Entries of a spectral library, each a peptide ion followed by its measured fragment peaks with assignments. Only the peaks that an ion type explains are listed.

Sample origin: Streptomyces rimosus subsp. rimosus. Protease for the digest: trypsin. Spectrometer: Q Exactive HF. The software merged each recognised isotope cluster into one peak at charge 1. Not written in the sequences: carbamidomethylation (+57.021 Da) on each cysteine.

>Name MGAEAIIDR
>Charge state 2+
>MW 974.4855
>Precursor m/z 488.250
# M/Z;Int.;Ion
84.05;64;Imm-E-H2O
86.10;999;Imm-L/I
104.05;478;Imm-M
175.12;492;y1
189.07;255;b2
201.09;70;int(AE)
260.11;137;b3
403.23;108;y3
516.32;128;y4
587.35;241;y5
716.40;122;y6
787.43;106;y7
844.45;330;y8
Conf.: 99%